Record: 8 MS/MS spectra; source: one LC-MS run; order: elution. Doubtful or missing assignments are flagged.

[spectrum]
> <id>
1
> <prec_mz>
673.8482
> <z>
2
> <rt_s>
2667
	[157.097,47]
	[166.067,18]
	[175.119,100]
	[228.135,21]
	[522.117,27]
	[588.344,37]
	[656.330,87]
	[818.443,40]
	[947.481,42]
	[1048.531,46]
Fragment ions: y1 at 175.12 | b2 at 157.10 | y8 at 1048.53 | y7 at 947.48 | y6 at 818.44 | y4 at 588.34 | b3 at 228.14
What it could be:
#1 VGAATETELK[+57.0215]DR	60%
#2 VGAATETELKD[+57.0215]R	10%
Too few site-determining ions to place the modification firmly.
Precursor neutral mass: 1345.682 Da

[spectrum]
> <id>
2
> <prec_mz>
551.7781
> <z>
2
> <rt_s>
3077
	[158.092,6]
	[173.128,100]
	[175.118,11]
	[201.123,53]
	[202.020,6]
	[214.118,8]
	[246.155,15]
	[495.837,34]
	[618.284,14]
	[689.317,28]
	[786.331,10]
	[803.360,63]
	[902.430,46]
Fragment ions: a2 at 173.13 | y7 at 803.36 | b2 at 201.12 | y8 at 902.43 | y6 at 689.32 | y2 at 246.16 | y5 at 618.28 | y1 at 175.12 | y7-NH3 at 786.33 | internal VN at 214.12 | y1-NH3 at 158.09
What it could be:
#1 SIVNADAE[+57.0215]AR	40%
#2 SIVNAD[+57.0215]AEAR	30%
Too few site-determining ions to place the modification firmly.
Precursor neutral mass: 1101.542 Da

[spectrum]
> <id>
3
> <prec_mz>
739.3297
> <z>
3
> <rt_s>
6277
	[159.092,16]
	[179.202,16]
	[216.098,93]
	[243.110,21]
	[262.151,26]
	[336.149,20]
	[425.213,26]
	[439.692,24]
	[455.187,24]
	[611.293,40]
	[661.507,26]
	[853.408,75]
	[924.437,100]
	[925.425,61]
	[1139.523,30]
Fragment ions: y7 at 924.44 | b2 at 216.10 | y6 at 853.41 | y4 at 611.29 | y9 at 1139.52 | y2 at 262.15 | y3 at 425.21 | b4-NH3 at 455.19 | internal NQ at 243.11 | W immonium at 159.09
What it could be:
#1 SQQQYN[+0.9840]QAQSQANQWYSR	50%
#2 SQQQYNQ[+0.9840]AQSQANQWYSR	10%
#3 SQQQYNQAQ[+0.9840]SQANQWYSR	10%
#4 SQQ[+0.9840]QYNQAQSQANQWYSR	10%
Precursor neutral mass: 2214.967 Da

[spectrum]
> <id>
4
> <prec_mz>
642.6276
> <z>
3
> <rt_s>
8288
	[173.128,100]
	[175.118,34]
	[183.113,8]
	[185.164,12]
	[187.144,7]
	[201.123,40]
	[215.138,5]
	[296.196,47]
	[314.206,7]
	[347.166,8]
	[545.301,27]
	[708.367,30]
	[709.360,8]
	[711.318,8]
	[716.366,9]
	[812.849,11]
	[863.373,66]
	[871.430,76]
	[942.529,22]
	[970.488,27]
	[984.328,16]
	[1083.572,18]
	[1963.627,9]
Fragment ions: a2 at 173.13 | y15(2+) at 863.37 | b2 at 201.12 | y1 at 175.12 | y8 at 942.53 | b9 at 984.33 | y14(2+) at 812.85 | y6 at 716.37 | b2-H2O at 183.11 | y3 at 347.17
What it could be:
#1 TVTGEDDEDLIQQIGDR plus a sodium ion in place of a proton (+21.982 Da), site not determined	40%
Precursor neutral mass: 1924.861 Da

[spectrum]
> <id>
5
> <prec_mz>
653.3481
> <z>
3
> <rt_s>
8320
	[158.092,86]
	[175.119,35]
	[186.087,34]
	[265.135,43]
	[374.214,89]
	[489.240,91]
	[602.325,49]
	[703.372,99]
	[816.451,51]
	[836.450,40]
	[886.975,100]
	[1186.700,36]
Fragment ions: y16(2+) at 886.98 | y6 at 703.37 | y4 at 489.24 | y3 at 374.21 | a2 at 158.09 | y7 at 816.45 | y5 at 602.33 | y15(2+) at 836.45 | y1 at 175.12 | b2 at 186.09
What it could be:
#1 NATN[+0.9840]VVRDGTILTLDAQR	90%
Precursor neutral mass: 1957.022 Da

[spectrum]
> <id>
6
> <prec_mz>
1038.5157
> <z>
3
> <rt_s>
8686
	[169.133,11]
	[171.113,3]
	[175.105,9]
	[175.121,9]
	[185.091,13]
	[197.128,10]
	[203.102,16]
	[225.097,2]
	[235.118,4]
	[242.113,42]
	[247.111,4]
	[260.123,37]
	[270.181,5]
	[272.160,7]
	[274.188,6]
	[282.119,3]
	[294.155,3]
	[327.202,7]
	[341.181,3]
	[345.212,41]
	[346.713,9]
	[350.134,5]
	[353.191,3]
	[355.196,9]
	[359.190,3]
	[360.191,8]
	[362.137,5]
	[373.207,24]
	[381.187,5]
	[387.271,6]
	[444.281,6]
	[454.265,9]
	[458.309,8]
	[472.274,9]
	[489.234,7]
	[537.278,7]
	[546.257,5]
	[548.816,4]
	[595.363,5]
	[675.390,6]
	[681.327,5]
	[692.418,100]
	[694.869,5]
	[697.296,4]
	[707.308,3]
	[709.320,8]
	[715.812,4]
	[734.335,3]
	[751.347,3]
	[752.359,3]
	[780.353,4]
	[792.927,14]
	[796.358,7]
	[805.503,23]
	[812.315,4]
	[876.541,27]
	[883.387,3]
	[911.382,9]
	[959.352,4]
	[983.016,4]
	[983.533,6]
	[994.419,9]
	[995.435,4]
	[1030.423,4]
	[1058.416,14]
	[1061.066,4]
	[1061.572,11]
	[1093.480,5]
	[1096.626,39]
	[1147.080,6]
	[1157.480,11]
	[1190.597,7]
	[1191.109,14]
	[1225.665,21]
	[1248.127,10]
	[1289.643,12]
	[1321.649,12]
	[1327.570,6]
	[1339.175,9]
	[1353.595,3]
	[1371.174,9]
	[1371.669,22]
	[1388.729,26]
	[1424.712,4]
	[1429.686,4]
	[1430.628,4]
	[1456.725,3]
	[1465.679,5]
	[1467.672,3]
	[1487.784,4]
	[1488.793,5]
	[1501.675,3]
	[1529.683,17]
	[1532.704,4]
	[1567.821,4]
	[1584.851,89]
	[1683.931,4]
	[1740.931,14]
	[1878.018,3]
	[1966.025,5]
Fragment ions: y1 at 175.12 | y2 at 274.19 | y3 at 387.27 | b15-H2O isotope at 1488.79 | b15-H2O at 1487.78 | b6 at 707.31
What it could be:
#1 VFDVMDKGSGAVVVTNSESFDESGRLLVR	30%
Precursor neutral mass: 3112.525 Da

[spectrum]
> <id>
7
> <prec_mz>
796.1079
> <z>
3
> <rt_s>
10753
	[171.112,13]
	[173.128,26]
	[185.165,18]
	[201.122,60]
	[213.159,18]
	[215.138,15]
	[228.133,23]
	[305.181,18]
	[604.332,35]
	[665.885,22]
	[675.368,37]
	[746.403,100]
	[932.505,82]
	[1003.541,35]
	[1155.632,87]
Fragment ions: y8 at 746.40 | b11 at 1155.63 | y10 at 932.51 | b2 at 201.12 | y7 at 675.37 | y6 at 604.33 | y11 at 1003.54 | a2 at 173.13 | internal VQ at 228.13 | internal VI-CO at 185.17 | y3 at 305.18 | internal VI at 213.16 | internal VA at 171.11
What it could be:
#1 VTVIVRGDVSEVQASVAAGIESAK via the M+1 peak	90%
Precursor neutral mass: 2385.302 Da (M+1 peak)

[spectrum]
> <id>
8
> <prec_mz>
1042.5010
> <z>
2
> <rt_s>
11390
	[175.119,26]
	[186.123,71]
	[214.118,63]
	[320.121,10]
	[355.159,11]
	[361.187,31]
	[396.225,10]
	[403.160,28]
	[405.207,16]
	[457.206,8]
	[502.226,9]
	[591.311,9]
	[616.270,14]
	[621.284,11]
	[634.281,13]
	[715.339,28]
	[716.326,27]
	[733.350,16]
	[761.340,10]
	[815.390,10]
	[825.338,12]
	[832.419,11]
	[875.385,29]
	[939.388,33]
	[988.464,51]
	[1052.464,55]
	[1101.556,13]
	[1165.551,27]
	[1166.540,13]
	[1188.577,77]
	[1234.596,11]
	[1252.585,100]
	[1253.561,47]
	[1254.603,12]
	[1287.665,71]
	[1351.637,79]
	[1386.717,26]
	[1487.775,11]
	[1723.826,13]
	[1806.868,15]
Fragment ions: y11 at 1252.59 | y12 at 1351.64 | a2 at 186.12 | b2 at 214.12 | y9 at 1052.46 | b3 at 361.19 | b7-H2O at 715.34 | b7-NH3 at 716.33 | y10 at 1165.55 | y1 at 175.12 | y3 at 405.21 | b7 at 733.35 | b6-H2O at 616.27 | b6 at 634.28 | y16 at 1723.83 | y5 at 621.28 | b8 at 832.42 | b8-NH3 at 815.39 | internal FGD at 320.12
What it could be:
#1 NVFGDTVVSIVSGM[+57.0215]SETER	70%
Precursor neutral mass: 2082.987 Da

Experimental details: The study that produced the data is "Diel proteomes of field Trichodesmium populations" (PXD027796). The sample: organism: Trichodesmium; material: colonies of mixed morphology; setting: open ocean surface, subtropical Atlantic; extract: SDS protein extract, tryptic digest. Digestion was done with trypsin. MS used: Q Exactive HF.